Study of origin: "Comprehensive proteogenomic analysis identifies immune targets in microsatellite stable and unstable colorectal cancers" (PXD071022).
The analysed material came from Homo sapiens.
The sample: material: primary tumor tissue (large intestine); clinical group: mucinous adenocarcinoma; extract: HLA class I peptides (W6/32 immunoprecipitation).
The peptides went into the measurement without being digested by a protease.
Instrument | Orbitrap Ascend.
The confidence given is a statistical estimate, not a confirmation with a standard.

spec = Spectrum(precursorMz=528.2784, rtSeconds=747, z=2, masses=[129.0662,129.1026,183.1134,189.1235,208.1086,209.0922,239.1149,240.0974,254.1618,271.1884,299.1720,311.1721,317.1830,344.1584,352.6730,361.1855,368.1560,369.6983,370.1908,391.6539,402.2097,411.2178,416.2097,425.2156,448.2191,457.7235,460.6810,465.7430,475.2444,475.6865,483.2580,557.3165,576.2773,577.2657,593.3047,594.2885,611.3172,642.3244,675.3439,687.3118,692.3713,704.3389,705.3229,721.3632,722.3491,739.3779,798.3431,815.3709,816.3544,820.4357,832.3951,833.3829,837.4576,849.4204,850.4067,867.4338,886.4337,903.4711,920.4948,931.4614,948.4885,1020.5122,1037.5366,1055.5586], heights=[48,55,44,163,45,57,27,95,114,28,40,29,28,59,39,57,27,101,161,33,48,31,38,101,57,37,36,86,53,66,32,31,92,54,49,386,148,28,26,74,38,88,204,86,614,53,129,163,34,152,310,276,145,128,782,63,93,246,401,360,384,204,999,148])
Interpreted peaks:
* 850.4067 = b7-NH3
* 722.3491 = b6-NH3
* 594.2885 = b5-NH3
* 948.4885 = b8-H2O
* 189.1235 = y2
* 370.1908 = b6 2+
* 611.3172 = b5
* 1055.5586 = p
* 849.4204 = b7-H2O
* 425.2156 = b7-H2O 2+
* 721.3632 = b6-H2O
* 867.4338 = b7
* 361.1855 = b6-H2O 2+
* 209.0922 = b2-NH3
* 475.2444 = b8-NH3 2+
* 739.3779 = b6
* 593.3047 = b5-H2O
* 208.1086 = b2-H2O
* 299.1720 = y3-H2O
* 483.2580 = b4
* 317.1830 = y3
Top hit: QPKEQQQVA (very strong)
Mods: none
Elemental formula: C44H74N14O16
Matched intensity: 41%
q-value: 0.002
Protein: Forkhead box protein P1 (FOXP1, Q9H334)
Position in protein: 167-175
Taxon: Homo sapiens
Measured neutral mass: 1054.542 Da
Stretches of unproven order: Q1-E4, V8-A9